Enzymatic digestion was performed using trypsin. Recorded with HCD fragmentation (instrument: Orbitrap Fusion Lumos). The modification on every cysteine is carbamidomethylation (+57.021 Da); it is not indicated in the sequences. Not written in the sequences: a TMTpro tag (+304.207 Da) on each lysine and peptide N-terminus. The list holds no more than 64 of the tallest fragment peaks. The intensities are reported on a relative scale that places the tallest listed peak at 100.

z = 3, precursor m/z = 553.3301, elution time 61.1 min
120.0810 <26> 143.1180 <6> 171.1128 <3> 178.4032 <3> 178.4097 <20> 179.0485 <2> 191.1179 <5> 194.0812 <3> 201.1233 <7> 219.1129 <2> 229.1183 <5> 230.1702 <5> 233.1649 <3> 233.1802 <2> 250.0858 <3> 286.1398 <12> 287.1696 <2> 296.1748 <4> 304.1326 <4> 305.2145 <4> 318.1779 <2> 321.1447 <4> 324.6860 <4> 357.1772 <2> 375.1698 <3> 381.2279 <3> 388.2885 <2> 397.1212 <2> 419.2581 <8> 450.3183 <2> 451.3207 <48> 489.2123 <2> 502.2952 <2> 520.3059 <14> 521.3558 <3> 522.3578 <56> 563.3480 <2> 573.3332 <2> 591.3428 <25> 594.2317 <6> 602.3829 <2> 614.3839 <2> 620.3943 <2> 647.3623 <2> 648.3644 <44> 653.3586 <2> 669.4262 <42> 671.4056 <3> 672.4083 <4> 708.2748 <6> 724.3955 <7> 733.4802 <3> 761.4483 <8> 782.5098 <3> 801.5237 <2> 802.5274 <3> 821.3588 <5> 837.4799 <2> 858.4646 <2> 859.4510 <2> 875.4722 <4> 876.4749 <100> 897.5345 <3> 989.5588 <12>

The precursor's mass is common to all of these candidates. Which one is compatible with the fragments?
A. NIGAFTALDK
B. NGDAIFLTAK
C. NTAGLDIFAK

C = NTAGLDIFAK. How many b and y ions match? 2 for A, 3 for B and 12 for C.

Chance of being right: 0.99
Fragment matches: 120.08: F immonium; 143.12: int. GL-CO; 171.11: int. GL; 191.12: int. FA-CO; 201.12: int. LD-CO; 219.11: int. FA; 229.12: int. LD; 286.14: int. GLD; 305.21: whole tag; 357.18: int. AGLD; 419.26: b1; 451.32: y1; 502.30: b2-H2O; 520.31: b2; 522.36: y2; 563.35: a3; 573.33: b3-H2O; 591.34: b3; 648.36: b4; 669.43: y3; 761.45: b5; 782.51: y4; 858.46: b6-H2O; 859.45: b6-NH3; 876.47: b6; 897.53: y5; 989.56: b7